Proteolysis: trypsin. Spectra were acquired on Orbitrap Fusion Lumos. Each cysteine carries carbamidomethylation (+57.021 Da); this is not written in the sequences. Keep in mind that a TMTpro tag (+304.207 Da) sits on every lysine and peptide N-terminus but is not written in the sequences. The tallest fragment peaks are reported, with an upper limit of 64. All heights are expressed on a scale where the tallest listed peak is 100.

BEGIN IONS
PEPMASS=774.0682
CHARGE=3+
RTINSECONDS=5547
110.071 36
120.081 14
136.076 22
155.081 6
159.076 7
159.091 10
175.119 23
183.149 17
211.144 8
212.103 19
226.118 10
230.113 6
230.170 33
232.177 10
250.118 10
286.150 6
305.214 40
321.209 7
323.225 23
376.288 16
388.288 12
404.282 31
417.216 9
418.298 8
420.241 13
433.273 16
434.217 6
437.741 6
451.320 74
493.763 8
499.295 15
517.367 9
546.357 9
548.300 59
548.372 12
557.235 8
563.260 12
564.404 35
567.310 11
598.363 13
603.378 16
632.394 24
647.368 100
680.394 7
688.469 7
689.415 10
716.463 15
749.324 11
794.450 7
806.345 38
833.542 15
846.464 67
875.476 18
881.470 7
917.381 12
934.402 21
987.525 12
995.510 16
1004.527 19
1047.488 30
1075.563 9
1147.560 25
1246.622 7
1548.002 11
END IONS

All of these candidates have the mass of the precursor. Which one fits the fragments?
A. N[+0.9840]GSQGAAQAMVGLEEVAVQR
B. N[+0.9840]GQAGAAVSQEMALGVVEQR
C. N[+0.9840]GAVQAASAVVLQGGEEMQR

(C)

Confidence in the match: secure
Explained peaks:
- 175.12: y1
- 212.10: internal AAS-H2O
- 230.11: internal AAS
- 286.15: y2-NH3
- 305.21: tag ion
- 420.24: b1
- 434.22: y3
- 548.30: b3
- 563.26: y4
- 647.37: b4
- 749.32: y6
- 806.35: y7
- 846.46: b6
- 917.38: y8-NH3
- 934.40: y8
- 1004.53: b8
- 1047.49: y9
- 1075.56: b9